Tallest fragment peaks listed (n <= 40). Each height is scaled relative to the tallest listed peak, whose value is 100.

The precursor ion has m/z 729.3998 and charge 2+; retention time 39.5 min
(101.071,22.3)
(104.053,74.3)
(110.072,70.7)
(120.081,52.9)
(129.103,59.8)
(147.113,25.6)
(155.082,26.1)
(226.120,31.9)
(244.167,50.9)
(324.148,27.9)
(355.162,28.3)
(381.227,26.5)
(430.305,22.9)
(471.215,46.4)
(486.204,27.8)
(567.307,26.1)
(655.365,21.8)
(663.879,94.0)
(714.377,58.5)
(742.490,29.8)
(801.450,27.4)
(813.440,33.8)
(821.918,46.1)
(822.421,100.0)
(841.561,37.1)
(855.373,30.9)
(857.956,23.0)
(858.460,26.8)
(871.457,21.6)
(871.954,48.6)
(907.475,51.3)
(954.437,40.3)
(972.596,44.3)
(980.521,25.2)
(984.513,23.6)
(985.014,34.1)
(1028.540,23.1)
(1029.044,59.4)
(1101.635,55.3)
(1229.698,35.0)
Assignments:
* 147.113 = y_1 +K
* 430.305 = y_4 +GLI
* 742.490 = y_7 +QAL
* 841.561 = y_8 +V
* 972.596 = y_9 +M
* 1101.635 = y_10 +E
* 1229.698 = y_11 +Q
* 663.879 = y_12 2+ +P
* 486.204 = b_4
* 129.103 = y_1-H2O
* 655.365 = y_12-NH3 2+
* 355.162 = int. PQE
* 101.071 = immonium Q
* 104.053 = immonium M
Candidate: MPQEMVQALGLIK
Match confidence: 99%
Calculated monoisotopic mass: 1456.7782 Da; Matched intensity: 36%; Bonds covered: 8 of 12; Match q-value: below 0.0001; Order not fixed by the main ion series: Q7-L9, G10-I12
Likely also present: KLGQQLDLFAFHEDVAPGMVFWHPK (4+, m/z 728.38): y_2 244.167, y_3 381.227, y_4 567.307, y_5 714.377, y_6 813.440

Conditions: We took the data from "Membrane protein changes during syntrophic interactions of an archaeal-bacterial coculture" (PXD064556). Species in the dataset: Nitratidesulfovibrio vulgaris str. Hildenborough and Methanococcus maripaludis S2. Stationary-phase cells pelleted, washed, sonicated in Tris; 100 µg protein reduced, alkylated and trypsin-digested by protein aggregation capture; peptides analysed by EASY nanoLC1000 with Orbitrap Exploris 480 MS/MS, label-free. Sample details: material: whole cells; medium: CCMA medium, anaerobic, 37 °C; time: stationary phase. The sample was digested using trypsin. Spectra were recorded on Orbitrap Exploris 480 using HCD fragmentation.